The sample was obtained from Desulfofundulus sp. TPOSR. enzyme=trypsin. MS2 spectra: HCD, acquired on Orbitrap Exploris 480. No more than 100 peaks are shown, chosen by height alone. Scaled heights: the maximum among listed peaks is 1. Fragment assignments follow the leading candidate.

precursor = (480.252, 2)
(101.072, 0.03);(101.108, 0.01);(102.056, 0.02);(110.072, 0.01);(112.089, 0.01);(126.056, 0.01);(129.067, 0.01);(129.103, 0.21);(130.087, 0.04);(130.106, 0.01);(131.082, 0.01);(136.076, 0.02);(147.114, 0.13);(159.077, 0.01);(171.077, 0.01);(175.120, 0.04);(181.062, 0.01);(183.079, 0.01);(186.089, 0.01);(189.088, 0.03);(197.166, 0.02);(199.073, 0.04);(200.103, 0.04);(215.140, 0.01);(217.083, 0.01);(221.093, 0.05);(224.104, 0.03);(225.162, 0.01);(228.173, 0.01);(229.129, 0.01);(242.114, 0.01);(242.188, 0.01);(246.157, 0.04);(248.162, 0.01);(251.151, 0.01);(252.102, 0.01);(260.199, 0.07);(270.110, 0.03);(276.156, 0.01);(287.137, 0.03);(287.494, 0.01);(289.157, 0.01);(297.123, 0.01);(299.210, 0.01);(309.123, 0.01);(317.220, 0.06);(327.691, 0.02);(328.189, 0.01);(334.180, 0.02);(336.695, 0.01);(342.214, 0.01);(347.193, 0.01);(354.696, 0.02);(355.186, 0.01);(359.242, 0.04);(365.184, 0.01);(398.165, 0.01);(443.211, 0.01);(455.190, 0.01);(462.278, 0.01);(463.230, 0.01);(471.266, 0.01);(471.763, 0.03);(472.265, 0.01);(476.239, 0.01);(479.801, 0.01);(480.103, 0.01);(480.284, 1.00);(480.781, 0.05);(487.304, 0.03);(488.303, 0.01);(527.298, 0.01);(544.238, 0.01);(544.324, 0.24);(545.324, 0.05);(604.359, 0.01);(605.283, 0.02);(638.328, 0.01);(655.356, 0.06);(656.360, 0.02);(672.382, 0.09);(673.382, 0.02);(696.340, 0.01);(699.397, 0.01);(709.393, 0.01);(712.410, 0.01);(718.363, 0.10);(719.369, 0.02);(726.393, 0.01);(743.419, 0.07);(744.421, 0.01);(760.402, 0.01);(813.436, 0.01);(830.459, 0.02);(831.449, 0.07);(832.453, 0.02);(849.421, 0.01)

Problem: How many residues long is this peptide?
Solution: Residue count: 9.

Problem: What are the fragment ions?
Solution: 175.120 -> y1, 246.157 -> y2, 359.242 -> y3, 487.304 -> y4, 544.324 -> y5, 672.382 -> y6, 336.695 -> y6++, 743.419 -> y7, 830.459 -> y8, 217.083 -> b2, 229.129 -> y2-NH3, 342.214 -> y3-NH3, 527.298 -> y5-NH3, 655.356 -> y6-NH3, 726.393 -> y7-NH3, 199.073 -> b2-H2O, 270.110 -> b3-H2O, 398.165 -> b4-H2O, 455.190 -> b5-H2O, 696.340 -> b7-H2O, 102.056 -> a1, 189.088 -> a2, 287.137 -> int(SAQ), 101.072 -> imm. Q, 112.089 -> imm. R-NH3, 488.303 -> y4 M+1, 545.324 -> y5 M+1, 656.360 -> y6-NH3 M+1, 673.382 -> y6 M+1, 744.421 -> y7 M+1

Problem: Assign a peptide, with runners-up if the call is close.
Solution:
- ESAQGQLAR - 99%

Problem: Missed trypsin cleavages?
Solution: None were missed.

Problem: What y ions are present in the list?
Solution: y1, y2, y3, y4, y5, y6, y7 and y8.

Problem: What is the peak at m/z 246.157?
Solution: Peak at m/z 246.157, assigned y2: the last 2 residues (AR), charge 1+.